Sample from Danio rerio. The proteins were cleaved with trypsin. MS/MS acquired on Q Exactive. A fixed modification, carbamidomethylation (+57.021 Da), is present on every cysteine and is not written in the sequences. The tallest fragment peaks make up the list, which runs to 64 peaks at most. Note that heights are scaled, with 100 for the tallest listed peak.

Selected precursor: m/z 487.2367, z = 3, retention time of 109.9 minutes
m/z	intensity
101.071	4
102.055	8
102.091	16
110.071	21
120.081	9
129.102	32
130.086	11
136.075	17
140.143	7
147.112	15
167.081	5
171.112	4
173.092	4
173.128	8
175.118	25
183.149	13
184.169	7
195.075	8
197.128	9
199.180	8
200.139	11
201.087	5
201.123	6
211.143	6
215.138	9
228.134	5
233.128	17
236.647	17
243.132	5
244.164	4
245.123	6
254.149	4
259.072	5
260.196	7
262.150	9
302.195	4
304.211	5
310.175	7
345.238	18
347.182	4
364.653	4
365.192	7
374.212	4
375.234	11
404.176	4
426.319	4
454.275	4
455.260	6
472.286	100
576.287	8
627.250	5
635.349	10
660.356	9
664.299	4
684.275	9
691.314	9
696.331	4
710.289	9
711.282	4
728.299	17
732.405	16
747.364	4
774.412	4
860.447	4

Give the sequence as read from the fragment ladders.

Precursor at m/z 487.2367 and 3+, hence neutral mass 1458.688 Da.

y ions: C-terminus first, starting mass water plus a proton (19.018):
y1 175.118: +156.100 = R
y2 262.150: +87.032 = S
y3 375.234: +113.084 = L/I
y4 472.286: +97.052 = P
y5 635.349: +163.063 = Y
y6 732.405: +97.056 = P
Subtract the last y ion from the whole peptide (MH+): 727.29 = a stretch that the mass alone does not identify

b ions, from the N-terminus, starting at a proton (1.007):
b2 228.134: +227.127 = a gap consistent with A + R, or L/I + N, or Q + V
b3 365.192: +137.058 = H
b5 627.250: +262.058 = a gap consistent with D + M(+15.99)
b6 728.299: +101.049 = T

That gives {227.127}H{262.058}TPYPLSR; these steps do not settle the rest. Leu and Ile weigh the same, so both are written L.

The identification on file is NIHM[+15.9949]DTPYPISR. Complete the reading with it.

NI weighs 227.127, for the gap of 227.127.
M[+15.9949]D weighs 262.062, for the gap of 262.058.
Total: 1458.693 Da calculated, 1458.688 Da from the precursor.

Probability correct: 0.99
Fragment matches: 175.118 is y1 +R; 262.150 is y2 +S; 375.234 is y3 +I; 472.286 is y4 +P; 236.647 is y4++; 635.349 is y5 +Y; 732.405 is y6 +P; 228.134 is b2 +NI; 365.192 is b3 +H; 627.250 is b5 +M[+15.9949]D; 728.299 is b6 +T; 364.653 is b6++; 245.123 is y2-NH3; 454.275 is y4-H2O; 455.260 is y4-NH3; 347.182 is b3-H2O; 664.299 is b6-CH4SO; 710.289 is b6-H2O; 711.282 is b6-NH3; 404.176 is b7-H2O++; 200.139 is a2; 173.128 is int IS-CO; 183.149 is int PI-CO; 201.123 is int IS; 211.143 is int PI; 110.071 is imm. H; 136.075 is imm. Y